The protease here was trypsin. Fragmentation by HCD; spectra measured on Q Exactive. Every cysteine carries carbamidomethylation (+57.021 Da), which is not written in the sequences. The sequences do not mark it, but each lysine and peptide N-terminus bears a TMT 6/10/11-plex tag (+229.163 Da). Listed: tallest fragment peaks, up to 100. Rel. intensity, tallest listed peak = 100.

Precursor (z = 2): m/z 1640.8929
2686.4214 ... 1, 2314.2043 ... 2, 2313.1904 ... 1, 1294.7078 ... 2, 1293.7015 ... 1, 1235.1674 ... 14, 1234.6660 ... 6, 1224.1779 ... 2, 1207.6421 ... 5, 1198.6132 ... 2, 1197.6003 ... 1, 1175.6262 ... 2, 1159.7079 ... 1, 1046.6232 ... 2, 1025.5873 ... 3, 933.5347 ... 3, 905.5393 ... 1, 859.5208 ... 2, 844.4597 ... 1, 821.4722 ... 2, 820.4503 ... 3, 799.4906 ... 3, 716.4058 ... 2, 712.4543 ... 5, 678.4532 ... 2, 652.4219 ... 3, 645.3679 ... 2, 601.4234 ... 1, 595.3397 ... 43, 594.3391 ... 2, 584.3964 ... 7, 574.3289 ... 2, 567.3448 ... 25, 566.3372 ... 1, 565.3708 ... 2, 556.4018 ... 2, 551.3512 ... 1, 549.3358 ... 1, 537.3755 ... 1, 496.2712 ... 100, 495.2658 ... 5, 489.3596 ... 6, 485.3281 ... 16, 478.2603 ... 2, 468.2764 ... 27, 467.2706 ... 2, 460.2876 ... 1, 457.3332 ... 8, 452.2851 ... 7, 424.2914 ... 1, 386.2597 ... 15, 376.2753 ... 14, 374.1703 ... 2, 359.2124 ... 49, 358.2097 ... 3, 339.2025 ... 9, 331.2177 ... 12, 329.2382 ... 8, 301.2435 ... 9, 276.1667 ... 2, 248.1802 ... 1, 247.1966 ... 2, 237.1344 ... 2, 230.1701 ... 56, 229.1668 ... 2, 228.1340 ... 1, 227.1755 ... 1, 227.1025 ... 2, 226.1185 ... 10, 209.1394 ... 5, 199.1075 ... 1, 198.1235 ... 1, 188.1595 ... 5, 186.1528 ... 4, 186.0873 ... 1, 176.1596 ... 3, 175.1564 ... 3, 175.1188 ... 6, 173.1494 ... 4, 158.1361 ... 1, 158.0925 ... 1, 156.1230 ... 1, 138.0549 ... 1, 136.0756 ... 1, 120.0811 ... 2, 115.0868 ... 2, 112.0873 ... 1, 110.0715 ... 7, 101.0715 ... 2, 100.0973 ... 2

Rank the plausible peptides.
EHVPQLLLLLTAGQSEDSYLQAANALTR
Probability: 99%

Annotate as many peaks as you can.
175.12 is y1, 276.17 is y2, 460.29 is y4, 574.33 is y5, 645.37 is y6, 716.41 is y7, 844.46 is y8, 1207.64 is y11, 2686.42 is y25, 359.21 is b1, 496.27 is b2, 595.34 is b3, 820.45 is b5, 933.53 is b6, 1046.62 is b7, 1159.71 is b8, 158.09 is y1-NH3, 478.26 is b2-H2O, 331.22 is a1, 468.28 is a2, 567.34 is a3, 905.54 is a6, 186.09 is int. GQ, 198.12 is int. PQ-CO, 209.14 is int. HV-CO, 226.12 is int. PQ, 227.18 is int. LL, 237.13 is int. HV, 339.20 is int. PQL, 452.29 is int. PQLL, 565.37 is int. PQLLL, 678.45 is int. PQLLLL, 101.07 is immonium Q, 110.07 is immonium H, 112.09 is immonium R-NH3, 136.08 is immonium Y, 230.17 is whole tag

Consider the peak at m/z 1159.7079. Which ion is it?
That peak, m/z 1159.7079, is b8: the first 8 residues (EHVPQLLL), charge 1+.

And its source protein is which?
Collagen alpha-3(VI) chain (COL6A3, P12111), residues 741 to 768.